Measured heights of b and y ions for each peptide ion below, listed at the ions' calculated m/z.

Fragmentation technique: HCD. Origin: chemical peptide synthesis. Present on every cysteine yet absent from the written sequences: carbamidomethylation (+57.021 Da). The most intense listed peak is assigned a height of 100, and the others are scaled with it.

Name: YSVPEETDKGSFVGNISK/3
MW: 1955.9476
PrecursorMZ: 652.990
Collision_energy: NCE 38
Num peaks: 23
147.113 39 y1
234.145 100 y2
251.103 82 b2
347.229 25 y3
461.272 12 y4
518.293 58 y5
518.793 9 y10^2+
576.306 6 y11^2+
617.362 30 y6
626.830 8 y12^2+
691.352 16 y13^2+
755.873 18 y14^2+
764.430 18 y7
804.399 46 y15^2+
851.462 16 y8
853.933 3 y16^2+
908.484 51 y9
1036.579 24 y10
1151.605 15 y11
1252.653 13 y12
1381.696 11 y13
1510.738 5 y14
1607.791 2 y15

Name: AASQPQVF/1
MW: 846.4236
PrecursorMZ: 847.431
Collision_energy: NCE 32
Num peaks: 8
143.081 19 b2
166.086 8 y1
230.114 6 b3
358.172 9 b4
393.213 9 y3
490.266 100 y4
583.283 9 b6
682.352 7 b7

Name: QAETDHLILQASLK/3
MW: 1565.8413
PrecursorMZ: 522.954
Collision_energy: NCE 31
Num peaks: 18
147.113 31 y1
200.103 11 b2
260.197 14 y2
330.208 5 y6^2+
341.643 6 b6^2+
347.229 17 y3
418.266 39 y4
511.269 20 b9^2+
511.821 24 y9^2+
546.325 46 y5
569.335 15 y10^2+
619.859 41 y11^2+
659.409 100 y6
682.279 2 b6
684.380 33 y12^2+
719.899 20 y13^2+
772.493 81 y7
885.577 32 y8

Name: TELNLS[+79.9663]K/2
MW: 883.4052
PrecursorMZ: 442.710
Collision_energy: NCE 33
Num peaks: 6
147.113 23 y1
231.098 100 b2
314.111 5 y2
344.182 3 b3
541.238 4 y4
654.322 16 y5

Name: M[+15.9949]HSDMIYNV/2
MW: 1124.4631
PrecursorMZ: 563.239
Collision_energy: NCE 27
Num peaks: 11
118.086 8 y1
232.129 29 y2
285.102 5 b2
366.146 2 b6^2+
395.193 8 y3
447.678 5 b7^2+
487.161 5 b4
618.201 38 b5
731.285 100 b6
894.348 39 b7
1008.391 10 b8

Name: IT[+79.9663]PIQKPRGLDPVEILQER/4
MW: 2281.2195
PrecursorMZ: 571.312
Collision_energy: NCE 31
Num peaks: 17
175.119 12 y1
273.156 5 y4^2+
295.105 9 b2
304.162 11 y2
329.698 3 y5^2+
432.220 52 y3
433.899 13 b11^3+
466.250 7 b12^3+
545.304 73 y4
593.336 7 y15^3+
650.345 58 b11^2+
658.388 55 y5
663.381 3 y17^3+
698.871 15 b12^2+
748.405 12 b13^2+
787.431 100 y6
812.927 16 b14^2+

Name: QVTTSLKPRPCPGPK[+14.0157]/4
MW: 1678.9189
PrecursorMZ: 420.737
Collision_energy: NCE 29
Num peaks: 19
161.128 2 y1
258.181 3 y2
308.169 1 y8^3+
315.203 1 y3
388.562 1 y10^3+
412.255 6 y4
417.573 16 y11^3+
451.255 27 y12^3+
461.750 100 y8^2+
484.938 48 y13^3+
507.273 2 b14^3+
517.961 3 y14^3+
525.797 27 y9^2+
582.340 21 y10^2+
625.856 56 y11^2+
669.339 6 y6
676.379 19 y12^2+
726.903 6 y13^2+
922.493 3 y8

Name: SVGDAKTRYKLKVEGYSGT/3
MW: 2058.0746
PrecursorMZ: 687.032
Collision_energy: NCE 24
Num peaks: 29
120.066 19 y1
177.087 14 y2
187.108 36 b2
244.129 3 b3
264.119 6 y3
359.156 5 b4
408.222 3 b8^2+
427.182 2 y4
430.193 2 b5
484.204 2 y5
553.801 8 b10^2+
558.288 2 b6
610.343 4 b11^2+
659.336 6 b7
674.391 6 b12^2+
700.880 2 y12^2+
712.315 2 y7
723.925 9 b13^2+
751.404 5 y13^2+
788.446 8 b14^2+
815.437 7 b8
816.957 6 b15^2+
850.970 16 y15^2+
898.489 32 b16^2+
908.484 5 y16^2+
936.994 100 y17^2+
942.005 22 b17^2+
953.494 3 y9
970.515 20 b18^2+

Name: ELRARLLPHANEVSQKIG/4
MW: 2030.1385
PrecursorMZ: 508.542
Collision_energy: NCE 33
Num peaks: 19
189.123 35 y2
317.218 22 y3
362.889 41 b9^3+
386.568 7 b10^3+
424.583 71 b11^3+
426.774 12 b7^2+
467.597 100 b12^3+
475.301 46 b8^2+
500.620 22 b13^3+
529.630 17 b14^3+
532.309 28 y5
543.830 84 b9^2+
579.349 32 b10^2+
631.377 14 y6
636.370 37 b11^2+
700.891 80 b12^2+
750.426 36 b13^2+
793.942 31 b14^2+
857.971 32 b15^2+

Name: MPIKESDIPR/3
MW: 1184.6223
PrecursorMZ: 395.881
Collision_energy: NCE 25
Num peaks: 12
175.119 3 y1
272.172 14 y2
385.256 11 y3
422.730 24 y7^2+
479.272 11 y8^2+
500.283 3 y4
527.798 100 y9^2+
587.315 10 y5
716.357 18 y6
801.381 2 b7
844.452 22 y7
957.536 3 y8

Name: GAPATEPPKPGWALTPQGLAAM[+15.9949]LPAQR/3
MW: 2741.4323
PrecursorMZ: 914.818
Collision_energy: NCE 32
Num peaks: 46
129.066 3 b2
175.119 14 y1
226.119 68 b3
297.156 13 b4
303.178 3 y2
374.215 4 y3
398.203 11 b5
401.716 2 y7^2+
471.267 92 y4
527.246 20 b6
584.352 31 y5
586.316 7 y11^2+
595.304 2 b12^2+
624.299 2 b7
630.822 3 b13^2+
634.843 79 y12^2+
685.366 10 y13^2+
687.364 2 b14^2+
731.387 30 y6
737.888 2 b15^2+
777.427 3 y15^2+
802.424 57 y7
850.444 2 b17^2+
873.461 69 y8
935.497 2 b19^2+
947.504 4 y18^2+
986.545 17 y9
1003.521 2 b11
1011.551 3 y19^2+
1043.567 63 y10
1060.078 3 y20^2+
1108.604 42 y21^2+
1171.625 18 y11
1189.600 3 b12
1223.649 2 y23^2+
1259.168 2 y24^2+
1260.637 9 b13
1268.678 100 y12
1284.668 2 b26^2+
1369.726 11 y13
1373.721 10 b14
1474.769 26 b15
1482.810 2 y14
1553.847 2 y15
1869.986 2 b19
1894.000 3 y18